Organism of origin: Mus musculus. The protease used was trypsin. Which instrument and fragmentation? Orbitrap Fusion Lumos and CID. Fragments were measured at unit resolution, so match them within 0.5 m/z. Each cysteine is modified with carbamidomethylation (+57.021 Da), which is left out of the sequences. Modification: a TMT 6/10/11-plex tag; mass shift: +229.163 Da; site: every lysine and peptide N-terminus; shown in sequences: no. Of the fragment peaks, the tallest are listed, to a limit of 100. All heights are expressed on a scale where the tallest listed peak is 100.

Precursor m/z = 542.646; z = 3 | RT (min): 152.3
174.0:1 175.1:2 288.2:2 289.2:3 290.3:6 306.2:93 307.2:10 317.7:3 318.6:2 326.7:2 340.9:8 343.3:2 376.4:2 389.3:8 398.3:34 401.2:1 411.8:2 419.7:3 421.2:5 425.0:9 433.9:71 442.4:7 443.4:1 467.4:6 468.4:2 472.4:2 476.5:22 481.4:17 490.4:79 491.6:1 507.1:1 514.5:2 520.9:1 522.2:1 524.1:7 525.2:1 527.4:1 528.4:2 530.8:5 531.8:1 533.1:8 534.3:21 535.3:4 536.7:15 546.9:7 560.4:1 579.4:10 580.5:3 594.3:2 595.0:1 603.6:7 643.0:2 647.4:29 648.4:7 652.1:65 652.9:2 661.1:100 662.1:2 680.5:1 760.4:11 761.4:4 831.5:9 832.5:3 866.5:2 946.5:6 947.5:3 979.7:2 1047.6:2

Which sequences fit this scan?
IVHTDALIIDMR
Confidence: 0.99

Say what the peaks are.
{"289.2": "y(2)-NH3", "290.3": "b(3)++", "306.2": "y(2)", "340.9": "b(4)++", "398.3": "b(5)++", "421.2": "y(3)", "425.0": "b(6)-H2O++", "433.9": "b(6)++", "442.4": "b(2)", "443.4": "b(2) isotope", "481.4": "b(7)-H2O++", "490.4": "b(7)++", "534.3": "y(4)", "535.3": "y(4) isotope", "536.7": "precursor-H2O+++", "546.9": "b(8)++", "579.4": "b(3)", "580.5": "b(3) isotope", "603.6": "b(9)++", "647.4": "y(5)", "648.4": "y(5) isotope", "652.1": "b(10)-H2O++", "661.1": "b(10)++", "760.4": "y(6)", "761.4": "y(6) isotope", "831.5": "y(7)", "832.5": "y(7) isotope", "866.5": "b(6)", "946.5": "y(8)", "947.5": "y(8) isotope", "1047.6": "y(9)"}

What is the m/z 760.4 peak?
m/z: 760.4 | Ion: y(6) | Description: the last 6 residues (LIIDMR), charge 1+